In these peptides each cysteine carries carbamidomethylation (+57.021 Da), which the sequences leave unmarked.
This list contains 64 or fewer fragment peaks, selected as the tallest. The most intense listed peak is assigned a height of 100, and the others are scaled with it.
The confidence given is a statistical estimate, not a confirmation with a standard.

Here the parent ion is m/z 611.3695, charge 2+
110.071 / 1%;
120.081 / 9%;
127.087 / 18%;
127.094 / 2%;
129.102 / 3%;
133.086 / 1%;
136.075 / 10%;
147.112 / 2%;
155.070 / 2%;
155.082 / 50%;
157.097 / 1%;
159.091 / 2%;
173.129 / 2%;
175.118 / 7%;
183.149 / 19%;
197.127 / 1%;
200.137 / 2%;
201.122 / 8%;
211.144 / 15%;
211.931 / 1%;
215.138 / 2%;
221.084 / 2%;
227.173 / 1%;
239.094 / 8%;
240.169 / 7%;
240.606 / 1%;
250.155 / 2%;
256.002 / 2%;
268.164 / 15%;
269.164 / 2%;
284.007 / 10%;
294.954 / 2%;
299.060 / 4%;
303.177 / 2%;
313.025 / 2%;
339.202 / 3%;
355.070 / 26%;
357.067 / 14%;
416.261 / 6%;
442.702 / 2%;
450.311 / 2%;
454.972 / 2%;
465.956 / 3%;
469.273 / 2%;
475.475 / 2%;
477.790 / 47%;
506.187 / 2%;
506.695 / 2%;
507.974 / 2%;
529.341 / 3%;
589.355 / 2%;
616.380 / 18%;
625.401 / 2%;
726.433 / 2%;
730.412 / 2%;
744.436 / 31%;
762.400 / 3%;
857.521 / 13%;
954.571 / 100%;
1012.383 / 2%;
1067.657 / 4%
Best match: GPLPLQSLLQR (confidence 99%)
Mods: none
Formula: C55H96N16O15
Mass error: +0.3 ppm
Explained intensity: 72%
Backbone bonds with an ion: 9 of 10
Protein match: C-type lectin domain family 10 member A (CLEC10A, Q8IUN9)
Protein positions: 23-33
Organism: Homo sapiens
Precursor neutral mass: 1220.724 Da
Assigned peaks: 175.12 y1 | 303.18 y2 | 416.26 y3 | 529.34 y4 | 616.38 y5 | 744.44 y6 | 857.52 y7 | 954.57 y8 | 477.79 y8++ | 1067.66 y9 | 155.08 b2 | 268.16 b3 | 469.27 y8-NH3++ | 250.16 b3-H2O | 127.09 a2 | 240.17 a3 | 173.13 internal SL-CO | 183.15 internal PL-CO | 201.12 internal SL | 211.14 internal PL | 227.17 internal LL | 339.20 internal PLQ

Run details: Organism of origin: Homo sapiens. Peptide fragmentation: HCD.